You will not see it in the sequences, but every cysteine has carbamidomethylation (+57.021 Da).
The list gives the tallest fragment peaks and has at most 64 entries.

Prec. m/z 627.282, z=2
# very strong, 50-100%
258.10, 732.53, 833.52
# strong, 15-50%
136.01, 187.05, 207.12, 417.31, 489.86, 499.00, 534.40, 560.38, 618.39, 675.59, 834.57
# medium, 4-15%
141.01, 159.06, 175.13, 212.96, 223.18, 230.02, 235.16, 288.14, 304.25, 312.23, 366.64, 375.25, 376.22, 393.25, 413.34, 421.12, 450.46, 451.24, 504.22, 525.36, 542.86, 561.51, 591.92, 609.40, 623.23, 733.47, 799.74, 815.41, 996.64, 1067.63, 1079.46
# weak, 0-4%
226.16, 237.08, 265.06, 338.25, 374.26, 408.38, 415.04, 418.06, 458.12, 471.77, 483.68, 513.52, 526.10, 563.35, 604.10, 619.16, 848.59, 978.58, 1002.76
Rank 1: ADAYTGDFTHR
ID confidence: confident, 99%
Monoisotopic mass: 1252.5473 Da
Intensity explained: 76%
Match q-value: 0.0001
Fragment ions: imm. Y (136.01); a2 (159.06); y1 (175.13); b2 (187.05); b3 (258.10); y2 (312.23); y5++ (338.25); a4 (393.25); y3 (413.34); y7++ (417.31); b4 (421.12); y8-H2O++ (489.86); y8++ (499.00); b5-H2O (504.22); y9-H2O++ (525.36); y9++ (534.40); y4 (560.38); y4 isotope (561.51); y10++ (591.92); precursor-H2O++ (618.39); y5 (675.59); y6 (732.53); y6 isotope (733.47); y7-H2O (815.41); y7 (833.52); y7 isotope (834.57); y8-H2O (978.58); y8 (996.64); y9 (1067.63); b10 (1079.46)

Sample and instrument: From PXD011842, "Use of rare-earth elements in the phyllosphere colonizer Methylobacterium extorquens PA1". Organism(s): Methylorubrum extorquens PA1. The sample: strain: PA1; material: bacterial cells. Digestion of the proteins employed trypsin. The peptide ions were fragmented by HCD; the mass spectrometer was Orbitrap Fusion. Fragment masses are of low resolution, good to about 0.5 m/z.